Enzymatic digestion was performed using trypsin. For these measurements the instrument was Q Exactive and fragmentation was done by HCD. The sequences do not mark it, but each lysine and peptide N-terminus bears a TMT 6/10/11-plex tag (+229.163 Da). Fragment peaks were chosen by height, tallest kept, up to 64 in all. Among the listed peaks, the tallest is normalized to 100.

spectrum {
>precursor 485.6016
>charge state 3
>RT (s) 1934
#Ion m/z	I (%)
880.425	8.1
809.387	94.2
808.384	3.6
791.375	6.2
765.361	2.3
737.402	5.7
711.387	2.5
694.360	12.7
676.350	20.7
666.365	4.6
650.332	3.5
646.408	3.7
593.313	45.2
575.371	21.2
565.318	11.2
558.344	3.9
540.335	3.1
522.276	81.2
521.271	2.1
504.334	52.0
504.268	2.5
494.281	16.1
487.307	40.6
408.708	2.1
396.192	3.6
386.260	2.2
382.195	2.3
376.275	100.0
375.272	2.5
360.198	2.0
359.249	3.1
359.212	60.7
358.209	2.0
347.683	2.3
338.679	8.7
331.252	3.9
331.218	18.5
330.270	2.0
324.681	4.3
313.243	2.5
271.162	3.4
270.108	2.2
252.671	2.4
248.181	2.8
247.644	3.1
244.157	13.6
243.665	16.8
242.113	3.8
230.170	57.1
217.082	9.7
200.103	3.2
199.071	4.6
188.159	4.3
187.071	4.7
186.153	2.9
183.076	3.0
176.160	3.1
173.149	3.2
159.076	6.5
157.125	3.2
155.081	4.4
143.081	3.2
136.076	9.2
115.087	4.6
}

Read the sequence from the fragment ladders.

The uncharged mass of the precursor at m/z 485.6016 (3+) is 1453.783 Da.

The y series is read from the C-terminus and starts from water plus a proton (19.018):
y1 376.275: +357.257 = K(+229.16)
y2 504.334: +128.059 = Q
y3 575.371: +71.037 = A
y4 646.408: +71.037 = A
The whole peptide (MH+) lies 808.38 above the last y ion, matching a gap, left open

b-ion series, N-terminus onward, starting at 1.007 (a proton):
b1 359.212: +358.205 = E with the terminal +229.16
b2 522.276: +163.064 = Y
b3 593.313: +71.037 = A
b4 694.360: +101.047 = T
b5 809.387: +115.027 = D
b6 880.425: +71.038 = A
Gap from the last b ion to MH+ - H2O: 556.35 = a gap, left open

The spectrum is assigned to EYATDAAQK, calculated mass 1453.782 Da.

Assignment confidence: very strong, 99%
Interpreted peaks: internal AA-CO at 115.087; imm. Y at 136.076; internal AA at 143.081; internal DA-CO at 159.076; internal DA at 187.071; internal TD-H2O at 199.071; internal AQ at 200.103; internal TD at 217.082; whole tag at 230.170; y2-NH3++ at 244.157; y2++ at 252.671; a1 at 331.218; b1 at 359.212; y1-NH3 at 359.249; y1 at 376.275; y2-NH3 at 487.307; a2 at 494.281; b2-H2O at 504.268; y2 at 504.334; b2 at 522.276; y3-NH3 at 558.344; a3 at 565.318; y3 at 575.371; b3 at 593.313; y4 at 646.408; a4 at 666.365; b4-H2O at 676.350; b4 at 694.360; b5-H2O at 791.375; b5 at 809.387; b6 at 880.425